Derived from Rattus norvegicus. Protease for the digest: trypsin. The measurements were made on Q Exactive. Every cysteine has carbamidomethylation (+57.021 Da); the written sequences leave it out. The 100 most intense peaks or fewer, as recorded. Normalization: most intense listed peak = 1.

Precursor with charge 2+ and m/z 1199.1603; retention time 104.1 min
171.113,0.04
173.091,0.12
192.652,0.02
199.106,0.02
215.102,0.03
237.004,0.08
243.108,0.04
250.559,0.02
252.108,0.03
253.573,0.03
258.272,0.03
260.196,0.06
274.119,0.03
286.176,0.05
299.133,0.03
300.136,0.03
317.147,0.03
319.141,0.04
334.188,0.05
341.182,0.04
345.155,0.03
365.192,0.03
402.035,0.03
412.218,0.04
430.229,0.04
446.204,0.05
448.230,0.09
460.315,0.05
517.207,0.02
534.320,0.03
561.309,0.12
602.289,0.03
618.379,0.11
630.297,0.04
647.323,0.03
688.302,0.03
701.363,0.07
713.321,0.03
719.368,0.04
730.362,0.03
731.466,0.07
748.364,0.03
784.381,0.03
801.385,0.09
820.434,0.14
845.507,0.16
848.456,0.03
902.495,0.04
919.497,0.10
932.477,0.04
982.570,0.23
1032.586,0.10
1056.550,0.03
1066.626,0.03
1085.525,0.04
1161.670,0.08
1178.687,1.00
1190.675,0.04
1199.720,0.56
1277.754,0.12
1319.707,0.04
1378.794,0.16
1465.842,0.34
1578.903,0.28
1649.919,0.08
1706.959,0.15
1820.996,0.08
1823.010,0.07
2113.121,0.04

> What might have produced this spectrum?
TAIGSFNGALSTVPVHNLGTTVIK - 99%

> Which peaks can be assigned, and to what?
171.113 -> internal IG, 173.091 -> b2, 243.108 -> internal NGA, 252.108 -> internal HN, 260.196 -> y2, 286.176 -> b3, 319.141 -> internal FNG, 334.188 -> internal PVH, 365.192 -> internal HNL, 412.218 -> b5-H2O, 430.229 -> b5, 448.230 -> internal PVHN, 460.315 -> y4, 561.309 -> internal PVHNL, 618.379 -> y6, 730.362 -> b8-H2O, 731.466 -> y7, 748.364 -> b8, 801.385 -> b9-H2O, 845.507 -> y8, 902.495 -> y18-NH3++, 932.477 -> b10, 982.570 -> y9, 1161.670 -> y11-NH3, 1178.687 -> y11, 1277.754 -> y12, 1378.794 -> y13, 1465.842 -> y14, 1578.903 -> y15, 1706.959 -> y17, 1820.996 -> y18

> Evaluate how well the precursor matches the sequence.
A theoretical m/z of 1199.1605 puts the error at -0.1 ppm.

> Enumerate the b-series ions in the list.
b2, b3, b5, b8 and b10.

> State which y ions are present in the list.
y2, y4, y6, y7, y8, y9, y11, y12, y13, y14, y15, y17 and y18.